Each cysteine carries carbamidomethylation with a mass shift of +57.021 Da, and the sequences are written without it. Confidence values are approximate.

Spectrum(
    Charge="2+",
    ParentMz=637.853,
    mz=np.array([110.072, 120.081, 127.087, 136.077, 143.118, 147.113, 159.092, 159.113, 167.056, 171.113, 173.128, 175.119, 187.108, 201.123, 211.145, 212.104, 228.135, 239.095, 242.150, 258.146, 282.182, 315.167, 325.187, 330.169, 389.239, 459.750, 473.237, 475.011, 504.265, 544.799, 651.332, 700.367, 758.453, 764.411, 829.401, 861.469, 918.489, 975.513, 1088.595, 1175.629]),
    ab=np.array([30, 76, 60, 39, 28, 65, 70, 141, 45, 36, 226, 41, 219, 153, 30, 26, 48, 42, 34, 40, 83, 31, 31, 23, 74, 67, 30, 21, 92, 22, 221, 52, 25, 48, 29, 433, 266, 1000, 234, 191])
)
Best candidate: VSLGGPIFDLEK 0.99
PTMs: none
Molecular formula: C59H95N13O18
Explained intensity: 88%
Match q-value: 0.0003
Organism: Pseudomonas aeruginosa
Precursor neutral mass: 1273.691 Da
Residues the ladder does not order: L10-E11
Peak annotations:
m/z 975.51: y9
m/z 861.47: y7
m/z 918.49: y8
m/z 1088.60: y10
m/z 173.13: int. SL-CO
m/z 651.33: y5
m/z 187.11: b2
m/z 1175.63: y11
m/z 201.12: int. SL
m/z 159.11: a2
m/z 504.27: y4
m/z 282.18: b3-H2O
m/z 120.08: F immonium
m/z 389.24: y3
m/z 459.75: y8²⁺
m/z 147.11: y1
m/z 764.41: y6
m/z 228.14: int. LGG
m/z 258.15: y2-H2O
m/z 171.11: int. LG
m/z 325.19: int. LGGP
m/z 315.17: int. SLGG
m/z 211.15: int. PI
m/z 473.24: int. PIFD
m/z 143.12: int. LG-CO
m/z 212.10: int. GGP
m/z 544.80: y10²⁺

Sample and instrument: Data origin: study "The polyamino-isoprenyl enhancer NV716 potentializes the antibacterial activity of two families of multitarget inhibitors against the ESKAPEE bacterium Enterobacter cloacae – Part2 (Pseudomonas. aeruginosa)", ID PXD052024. The analysed material came from Pseudomonas aeruginosa BWHPSA046. Recorded for this sample: strain: PAO1; material: total cell lysate; extract: streptavidin enrichment of desthiobiotin-clicked proteins. Cleaved with trypsin. Spectra from Q Exactive Plus. Peaks come from MaxQuant's processed lists, in which most multiply charged fragments are given as 1+.